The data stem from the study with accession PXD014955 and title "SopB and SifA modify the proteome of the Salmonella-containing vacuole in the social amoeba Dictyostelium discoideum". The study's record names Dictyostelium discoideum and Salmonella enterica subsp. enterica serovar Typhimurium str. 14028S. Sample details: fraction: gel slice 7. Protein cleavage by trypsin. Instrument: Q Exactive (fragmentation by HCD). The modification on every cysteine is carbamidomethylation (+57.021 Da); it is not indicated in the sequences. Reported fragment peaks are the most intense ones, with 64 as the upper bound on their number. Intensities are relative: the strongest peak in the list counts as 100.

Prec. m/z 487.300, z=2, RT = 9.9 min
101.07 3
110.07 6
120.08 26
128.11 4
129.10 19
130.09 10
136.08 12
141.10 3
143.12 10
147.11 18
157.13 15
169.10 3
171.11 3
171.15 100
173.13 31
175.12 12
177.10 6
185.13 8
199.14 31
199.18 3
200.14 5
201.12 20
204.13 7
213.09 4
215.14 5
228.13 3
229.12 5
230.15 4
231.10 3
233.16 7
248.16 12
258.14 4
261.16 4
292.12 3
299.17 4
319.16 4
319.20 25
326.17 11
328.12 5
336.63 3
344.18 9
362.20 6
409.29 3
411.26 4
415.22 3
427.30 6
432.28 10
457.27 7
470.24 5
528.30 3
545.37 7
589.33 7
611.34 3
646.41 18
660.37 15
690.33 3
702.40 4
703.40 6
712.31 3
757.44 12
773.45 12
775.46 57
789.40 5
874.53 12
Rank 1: VVETLIATK - firm, 99%
PTMs: none
Molecular formula: C44H80N10O14
Calculated mass: 972.5855 Da
Intensity explained: 62%
Cleavages seen: 8 of 8
Source protein: Nascent polypeptide-associated complex subunit alpha (nacA, Q54U07)
Species: Dictyostelium discoideum
Observed mass: 972.585 Da
Residues the ladder does not order: none
Fragment annotation: 129.10 y1-H2O, 130.09 y1-NH3, 147.11 y1, 157.13 int. IA-CO, 171.15 a2, 185.13 int. IA, 199.14 b2, 201.12 int. VE-CO, 213.09 int. ET-H2O, 215.14 int. TL, 229.12 int. VE, 230.15 y2-H2O, 231.10 int. ET, 248.16 y2, 319.20 y3, 326.17 int. ETL-H2O, 344.18 int. ETL, 432.28 y4, 457.27 int. ETLI, 545.37 y5, 646.41 y6, 757.44 y7-H2O, 775.46 y7, 874.53 y8